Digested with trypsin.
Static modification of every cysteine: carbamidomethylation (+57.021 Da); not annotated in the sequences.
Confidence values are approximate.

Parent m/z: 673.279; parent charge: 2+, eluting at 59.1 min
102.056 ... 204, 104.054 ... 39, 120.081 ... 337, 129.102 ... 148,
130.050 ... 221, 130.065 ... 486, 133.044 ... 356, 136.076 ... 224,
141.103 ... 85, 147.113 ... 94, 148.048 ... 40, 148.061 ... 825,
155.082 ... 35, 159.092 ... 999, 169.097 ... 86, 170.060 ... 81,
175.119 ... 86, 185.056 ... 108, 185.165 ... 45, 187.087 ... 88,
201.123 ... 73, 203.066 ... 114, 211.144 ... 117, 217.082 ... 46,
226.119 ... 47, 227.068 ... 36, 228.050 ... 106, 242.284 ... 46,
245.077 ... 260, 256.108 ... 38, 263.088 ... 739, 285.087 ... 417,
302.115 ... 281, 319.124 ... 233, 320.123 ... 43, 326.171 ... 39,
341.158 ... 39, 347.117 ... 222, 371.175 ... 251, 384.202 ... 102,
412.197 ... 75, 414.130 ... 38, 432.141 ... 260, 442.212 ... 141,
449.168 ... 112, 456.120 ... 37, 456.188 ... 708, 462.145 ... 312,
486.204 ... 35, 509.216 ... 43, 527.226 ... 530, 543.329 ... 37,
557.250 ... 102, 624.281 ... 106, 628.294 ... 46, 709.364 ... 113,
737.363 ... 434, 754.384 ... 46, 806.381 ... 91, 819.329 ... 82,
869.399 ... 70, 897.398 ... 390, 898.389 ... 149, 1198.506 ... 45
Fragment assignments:
148.061,y_1 +E
263.088,y_2 +D
449.168,y_3 +W
819.329,y_6 +PLC
169.097,b_2 +AP
226.119,b_3 +G
412.197,b_4 +W
527.226,b_5 +D
624.281,b_6 +P
737.363,b_7 +L
897.398,b_8 +C
1198.506,b_10 +WD
130.050,y_1-18
245.077,y_2-18
509.216,b_5-18
141.103,a_2
384.202,a_4
709.364,a_7
869.399,a_8
155.082,int. PG
211.144,int. PL
302.115,int. WD
319.124,int. CW-28
326.171,int. DPL
347.117,int. CW
371.175,int. PLC
456.188,int. PGWD
462.145,int. CWD
486.204,int. DPLC
102.056,E immonium
133.044,C(cam) immonium
159.092,W immonium
Suggested sequence: APGWDPLCWDE
Reliability: very high, 99%
Theoretical neutral mass: 1344.5445 Da | Share of listed intensity explained: 69% | Cleavages seen: 9 of 10 | Precursor neutral mass: 1344.543 Da | Specificity: one end was not made by the enzyme | Residues whose order the peaks leave open: A1-P2